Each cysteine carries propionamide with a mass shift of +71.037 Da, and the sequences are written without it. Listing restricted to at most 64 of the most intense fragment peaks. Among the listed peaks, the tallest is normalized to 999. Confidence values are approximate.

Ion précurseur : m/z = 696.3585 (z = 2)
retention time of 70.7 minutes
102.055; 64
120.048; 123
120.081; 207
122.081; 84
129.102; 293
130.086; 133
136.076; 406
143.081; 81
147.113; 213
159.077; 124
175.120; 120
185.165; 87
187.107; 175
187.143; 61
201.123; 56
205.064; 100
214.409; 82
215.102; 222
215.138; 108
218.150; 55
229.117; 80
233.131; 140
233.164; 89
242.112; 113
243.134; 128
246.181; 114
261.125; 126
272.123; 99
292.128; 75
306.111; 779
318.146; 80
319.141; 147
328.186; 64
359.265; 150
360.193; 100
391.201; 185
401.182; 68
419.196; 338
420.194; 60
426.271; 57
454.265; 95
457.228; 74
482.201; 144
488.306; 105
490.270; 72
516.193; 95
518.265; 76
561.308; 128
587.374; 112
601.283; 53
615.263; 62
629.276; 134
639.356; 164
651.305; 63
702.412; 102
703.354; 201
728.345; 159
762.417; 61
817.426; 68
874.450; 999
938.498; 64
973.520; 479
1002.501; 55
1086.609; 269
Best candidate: TGM(ox)LVGDDVELVK (near certain)
Modified residues: oxidation on M3 | Molecular formula: C59H102N14O22S | Precursor mass error: +0.8 ppm | Explained intensity: 67% | Protein match: Pyruvate kinase (PANT1444_LOCUS1239, A0A7S0E0H8) | Residues: 125-137 | Order not fixed by the main ion series: T1-G2
Ion assignments: 874.450 y8+, 306.111 b3+, 973.520 y9+, 419.196 b4+, 129.102 y1-H2O+, 1086.609 y10+, 215.102 int DV, 147.113 y1+, 391.201 a4+, 187.107 int DV-CO, 359.265 y3+, 233.131 int M(ox)L-CO, 130.086 y1-NH3+, 243.134 int EL, 261.125 int M(ox)L, 159.077 b2+, 246.181 y2+, 242.112 b3-CH4SO+, 587.374 y5+, 215.138 int EL-CO, 488.306 y4+, 702.412 y6+, 360.193 int M(ox)LV, 205.064 int GM(ox), 272.123 int VGD, 454.265 b5-CH4SO+, 318.146 int GM(ox)L, 229.117 int VE, 518.265 b5+, 457.228 int DVEL, 490.270 a5+, 817.426 y7+, 401.182 b4-H2O+, 102.055 imm E, 201.123 int VE-CO

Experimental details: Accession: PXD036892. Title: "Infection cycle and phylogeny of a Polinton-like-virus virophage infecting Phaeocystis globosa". The study isolates and characterises a virophage (PgVV-14T) that co-infects the alga Phaeocystis globosa together with the giant virus PgV-14T. Proteomics was done on purified viral particles, a virophage-only lysate, and infected versus control cells at early, middle and late infection (4, 6 and 8 h). Sample details: method: Q Exactive HF. Protease used: trypsin. MS2 fragmentation method: HCD.